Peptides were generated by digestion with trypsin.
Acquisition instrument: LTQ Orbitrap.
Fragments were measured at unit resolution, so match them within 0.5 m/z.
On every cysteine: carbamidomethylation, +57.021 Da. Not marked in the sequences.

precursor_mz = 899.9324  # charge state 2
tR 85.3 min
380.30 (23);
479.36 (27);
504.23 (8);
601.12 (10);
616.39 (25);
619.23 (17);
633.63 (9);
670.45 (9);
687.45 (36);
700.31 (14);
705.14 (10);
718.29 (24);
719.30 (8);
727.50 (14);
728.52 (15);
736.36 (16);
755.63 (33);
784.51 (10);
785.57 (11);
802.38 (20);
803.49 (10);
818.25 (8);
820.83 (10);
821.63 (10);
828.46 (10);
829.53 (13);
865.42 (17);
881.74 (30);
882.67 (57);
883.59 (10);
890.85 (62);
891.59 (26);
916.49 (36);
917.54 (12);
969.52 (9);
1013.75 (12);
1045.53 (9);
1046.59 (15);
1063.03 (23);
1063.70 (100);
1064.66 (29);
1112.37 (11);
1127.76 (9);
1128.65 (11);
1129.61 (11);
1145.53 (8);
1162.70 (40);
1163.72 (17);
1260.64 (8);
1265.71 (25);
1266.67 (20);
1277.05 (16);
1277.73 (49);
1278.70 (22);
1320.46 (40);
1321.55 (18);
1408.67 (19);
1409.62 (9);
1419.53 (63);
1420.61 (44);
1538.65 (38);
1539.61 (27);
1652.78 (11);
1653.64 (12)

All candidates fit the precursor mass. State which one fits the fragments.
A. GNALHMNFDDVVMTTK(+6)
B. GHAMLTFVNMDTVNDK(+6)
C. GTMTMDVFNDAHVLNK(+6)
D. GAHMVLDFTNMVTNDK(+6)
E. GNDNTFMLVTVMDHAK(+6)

C fits best.

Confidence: 0.99
Annotation:
380.30 → y3
479.36 → y4
616.39 → y5
687.45 → y6
802.38 → y7
916.49 → y8
1063.70 → y9
1162.70 → y10
1277.73 → y11
1408.67 → y12
705.14 → y12 2+
755.63 → y13 2+
820.83 → y14 2+
736.36 → b7
1112.37 → b10
1320.46 → b12
1419.53 → b13
670.45 → y6-NH3
784.51 → y7-H2O
1045.53 → y9-H2O
1046.59 → y9-NH3
1145.53 → y10-NH3
1260.64 → y11-NH3
504.23 → b5-H2O
619.23 → b6-H2O
718.29 → b7-H2O
865.42 → b8-H2O
890.85 → p-H2O 2+
803.49 → y7 isotope
917.54 → y8 isotope
1064.66 → y9 isotope
1163.72 → y10 isotope
1278.70 → y11 isotope
1321.55 → b12 isotope
1409.62 → y12 isotope
1420.61 → b13 isotope